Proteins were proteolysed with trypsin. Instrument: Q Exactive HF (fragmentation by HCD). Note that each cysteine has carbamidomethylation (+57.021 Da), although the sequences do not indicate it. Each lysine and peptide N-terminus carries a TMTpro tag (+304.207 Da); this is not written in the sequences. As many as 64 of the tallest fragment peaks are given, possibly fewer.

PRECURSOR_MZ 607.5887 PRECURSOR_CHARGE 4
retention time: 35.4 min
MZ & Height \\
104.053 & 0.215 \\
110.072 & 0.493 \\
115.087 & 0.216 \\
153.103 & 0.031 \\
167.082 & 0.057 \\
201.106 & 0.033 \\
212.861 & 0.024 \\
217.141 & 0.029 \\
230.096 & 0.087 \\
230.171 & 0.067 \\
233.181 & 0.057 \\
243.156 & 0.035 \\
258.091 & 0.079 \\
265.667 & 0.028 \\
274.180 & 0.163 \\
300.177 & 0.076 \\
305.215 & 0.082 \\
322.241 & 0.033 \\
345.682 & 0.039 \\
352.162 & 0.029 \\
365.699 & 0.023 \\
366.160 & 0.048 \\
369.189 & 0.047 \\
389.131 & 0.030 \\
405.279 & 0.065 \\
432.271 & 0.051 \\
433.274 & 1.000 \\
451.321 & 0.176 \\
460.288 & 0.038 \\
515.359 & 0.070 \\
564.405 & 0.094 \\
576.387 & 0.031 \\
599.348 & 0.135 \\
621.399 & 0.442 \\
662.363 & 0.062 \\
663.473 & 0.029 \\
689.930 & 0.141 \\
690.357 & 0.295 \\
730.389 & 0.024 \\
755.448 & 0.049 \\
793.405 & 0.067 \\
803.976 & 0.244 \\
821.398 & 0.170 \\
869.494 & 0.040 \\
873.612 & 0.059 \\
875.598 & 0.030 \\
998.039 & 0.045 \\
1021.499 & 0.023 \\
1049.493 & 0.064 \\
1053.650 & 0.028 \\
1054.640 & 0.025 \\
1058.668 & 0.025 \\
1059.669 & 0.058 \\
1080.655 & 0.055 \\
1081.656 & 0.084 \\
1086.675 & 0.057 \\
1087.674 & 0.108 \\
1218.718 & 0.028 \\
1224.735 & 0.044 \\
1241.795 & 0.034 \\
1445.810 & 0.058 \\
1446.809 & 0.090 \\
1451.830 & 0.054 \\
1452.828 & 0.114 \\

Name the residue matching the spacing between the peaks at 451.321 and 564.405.
The spacing comes out at 113.084. That corresponds to leucine or isoleucine (L/I), residue mass 113.084.

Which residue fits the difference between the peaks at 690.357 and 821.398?
A difference of 131.041 is observed; it matches methionine (M), residue mass 131.040.

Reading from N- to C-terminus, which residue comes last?
Lysine, i.e. K.

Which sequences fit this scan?
1) QPCMPMHPDRPLVIK - 99%

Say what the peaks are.
y1: 451.321
y2: 564.405
y3: 663.473
y5: 873.612
y6²⁺: 515.359
y8: 1241.795
y8²⁺: 621.399
y9²⁺: 689.930
y9³⁺: 460.288
y10²⁺: 755.448
y11²⁺: 803.976
y12²⁺: 869.494
y14²⁺: 998.039
b1: 433.274
b3: 690.357
b4: 821.398
b6: 1049.493
a1: 405.279
a3: 662.363
a4: 793.405
a6: 1021.499
PC-CO internal: 230.096
PC internal: 258.091
PMH internal: 366.160
PDR internal: 369.189
PCM internal: 389.131
Imm-M: 104.053
Imm-H: 110.072
tag ion: 305.215

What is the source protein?
Signal transducer and activator of transcription 3 (STAT3, P40763), residues 326 to 340.